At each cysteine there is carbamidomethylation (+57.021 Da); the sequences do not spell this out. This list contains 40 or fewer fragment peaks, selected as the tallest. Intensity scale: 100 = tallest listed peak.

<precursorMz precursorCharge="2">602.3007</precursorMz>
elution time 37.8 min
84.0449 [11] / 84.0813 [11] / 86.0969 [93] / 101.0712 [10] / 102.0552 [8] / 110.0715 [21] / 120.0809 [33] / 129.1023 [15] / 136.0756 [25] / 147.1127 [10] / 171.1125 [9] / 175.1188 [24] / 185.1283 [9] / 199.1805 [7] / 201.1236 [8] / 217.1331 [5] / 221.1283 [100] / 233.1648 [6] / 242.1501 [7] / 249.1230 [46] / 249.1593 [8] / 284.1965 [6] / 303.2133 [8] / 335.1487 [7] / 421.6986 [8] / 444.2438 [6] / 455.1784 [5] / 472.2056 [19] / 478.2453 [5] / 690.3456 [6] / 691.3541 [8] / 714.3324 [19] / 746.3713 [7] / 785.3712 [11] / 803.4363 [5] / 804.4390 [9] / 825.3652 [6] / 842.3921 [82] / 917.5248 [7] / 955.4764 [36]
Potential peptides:
#1 TFIGALEHCR (confident)
Elemental formula: C52H82N16O15S
Monoisotopic mass: 1202.5866 Da
Error: +0.2 ppm
Intensity explained: 77%
Bond coverage: 7 of 9
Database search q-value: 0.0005
Termini: one end was not made by the enzyme
Stretches of unproven order: T1-F2, L6-E7
Ion assignments:
84.0449 Imm-E-H2O
86.0969 Imm-L/I
102.0552 Imm-E
110.0715 Imm-H
120.0809 Imm-F
171.1125 int. IG
175.1188 y1
185.1283 int. AL
221.1283 a2
242.1501 int. IGA
249.1230 b2
335.1487 y2
421.6986 y7++
455.1784 y3-NH3
472.2056 y3
478.2453 y8++
714.3324 y5
785.3712 y6
825.3652 y7-NH3
842.3921 y7
955.4764 y8

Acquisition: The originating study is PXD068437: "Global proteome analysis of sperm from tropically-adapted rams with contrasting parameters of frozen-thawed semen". Taxonomy: Ovis aries. Sample conditions: strain: hair sheep. enzyme=trypsin. The instrument used was Q Exactive Plus.